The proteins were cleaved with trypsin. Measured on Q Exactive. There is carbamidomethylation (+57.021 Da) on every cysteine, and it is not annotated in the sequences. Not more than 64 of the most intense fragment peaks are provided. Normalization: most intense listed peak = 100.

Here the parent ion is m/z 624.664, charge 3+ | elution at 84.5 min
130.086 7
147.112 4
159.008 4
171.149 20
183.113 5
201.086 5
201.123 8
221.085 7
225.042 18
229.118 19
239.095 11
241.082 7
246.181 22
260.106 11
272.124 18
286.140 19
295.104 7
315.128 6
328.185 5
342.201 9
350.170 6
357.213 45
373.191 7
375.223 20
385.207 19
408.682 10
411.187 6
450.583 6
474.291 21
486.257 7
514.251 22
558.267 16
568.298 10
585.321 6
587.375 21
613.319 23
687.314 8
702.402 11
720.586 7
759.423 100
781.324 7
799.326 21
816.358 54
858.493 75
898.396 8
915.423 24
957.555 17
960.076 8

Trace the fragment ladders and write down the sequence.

The uncharged mass of the precursor at m/z 624.664 (3+) is 1870.970 Da.

From the C-terminus, the y series, with water plus one proton (19.018) as its origin:
y1 147.112: +128.094 = K
y2 246.181: +99.069 = V
y3 375.223: +129.042 = E
y4 474.291: +99.068 = V
y5 587.375: +113.084 = L/I
y6 702.402: +115.027 = D
y7 759.423: +57.021 = G
y8 858.493: +99.070 = V
y9 957.555: +99.062 = V
Beyond the last y ion, up to the whole peptide (MH+): 914.42 = a stretch of undetermined residues

Take a proton (1.007) as the start and read the b series from the N-terminus:
b2 260.106: +259.099 = a gap that could be C(+57.02) + V, or M + Q
b3 373.191: +113.085 = L/I
b5 558.267: +185.076 = a gap that could be A + N, or G + Q
b6 687.314: +129.047 = E
b7 816.358: +129.044 = E
b8 915.423: +99.065 = V

Partial sequence: [gap 259.099]L[gap 185.076]EEVVVGDLVEVK. Each L may be isoleucine.

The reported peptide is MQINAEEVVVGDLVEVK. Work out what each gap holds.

259.099 Da is MQ, whose residues add up to 259.099.
185.076 Da is NA, whose residues add up to 185.080.
Its calculated mass is 1870.971 Da, and the precursor gives 1870.970.

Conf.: very strong
Annotation: 130.086 y1-NH3, 147.112 y1, 201.086 internal AE, 201.123 internal EV-CO, 229.118 internal EV, 246.181 y2, 260.106 b2, 272.124 internal VGD, 286.140 internal GDL, 315.128 internal NAE, 328.185 internal EVV, 342.201 internal LVE, 357.213 y3-H2O, 373.191 b3, 375.223 y3, 385.207 internal VGDL, 474.291 y4, 558.267 b5, 587.375 y5, 687.314 b6, 702.402 y6, 759.423 y7, 799.326 b7-NH3, 816.358 b7, 858.493 y8, 898.396 b8-NH3, 915.423 b8, 957.555 y9